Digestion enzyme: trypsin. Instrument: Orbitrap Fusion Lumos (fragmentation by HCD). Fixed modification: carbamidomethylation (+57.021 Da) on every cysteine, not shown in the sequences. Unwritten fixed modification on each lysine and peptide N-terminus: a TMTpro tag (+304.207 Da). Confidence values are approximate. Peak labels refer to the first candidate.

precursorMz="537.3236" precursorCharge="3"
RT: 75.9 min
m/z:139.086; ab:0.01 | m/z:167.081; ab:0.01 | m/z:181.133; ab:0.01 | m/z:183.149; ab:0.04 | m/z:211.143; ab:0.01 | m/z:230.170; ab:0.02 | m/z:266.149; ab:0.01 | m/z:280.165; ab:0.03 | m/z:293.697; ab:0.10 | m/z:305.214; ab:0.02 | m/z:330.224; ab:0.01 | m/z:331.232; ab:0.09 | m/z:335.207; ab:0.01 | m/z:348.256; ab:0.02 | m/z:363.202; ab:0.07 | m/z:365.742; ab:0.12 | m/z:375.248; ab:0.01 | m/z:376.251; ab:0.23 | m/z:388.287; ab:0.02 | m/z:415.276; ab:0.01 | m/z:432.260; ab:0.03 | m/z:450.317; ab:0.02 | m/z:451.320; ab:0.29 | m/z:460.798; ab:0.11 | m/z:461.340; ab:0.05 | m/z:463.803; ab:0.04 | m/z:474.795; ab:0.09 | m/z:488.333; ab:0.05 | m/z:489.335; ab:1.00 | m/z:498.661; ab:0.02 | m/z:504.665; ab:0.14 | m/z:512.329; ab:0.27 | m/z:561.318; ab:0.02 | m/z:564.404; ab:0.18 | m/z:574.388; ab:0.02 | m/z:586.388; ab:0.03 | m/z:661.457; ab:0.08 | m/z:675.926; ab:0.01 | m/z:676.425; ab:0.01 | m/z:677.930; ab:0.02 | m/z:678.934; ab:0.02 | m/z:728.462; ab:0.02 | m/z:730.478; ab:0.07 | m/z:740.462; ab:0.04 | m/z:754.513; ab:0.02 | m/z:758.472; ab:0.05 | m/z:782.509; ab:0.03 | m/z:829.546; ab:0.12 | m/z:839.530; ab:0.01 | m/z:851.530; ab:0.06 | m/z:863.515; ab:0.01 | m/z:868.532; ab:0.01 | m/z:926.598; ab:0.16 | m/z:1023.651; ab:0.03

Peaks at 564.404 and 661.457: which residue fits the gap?
That is a gap of 97.053, so it matches proline (P) (residue mass 97.053).

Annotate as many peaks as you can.
489.335 → b2
451.320 → y1
512.329 → y7-H3PO4²⁺
376.251 → b1
564.404 → y2
926.598 → y6-H3PO4
504.665 → prec-H3PO4³⁺
829.546 → y5-H3PO4
365.742 → y4-H3PO4²⁺
331.232 → y3²⁺
661.457 → y3
730.478 → y4-H3PO4
851.530 → b6-H3PO4
461.340 → a2
183.149 → int LP-CO
463.803 → y6-H3PO4²⁺
1023.651 → y7-H3PO4
782.509 → b5
586.388 → b3
561.318 → y7²⁺
305.214 → cleaved tag
348.256 → a1
754.513 → a5
211.143 → int LP
415.276 → y5-H3PO4²⁺

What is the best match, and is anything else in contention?
ALPPVS(ph)PLK, 99%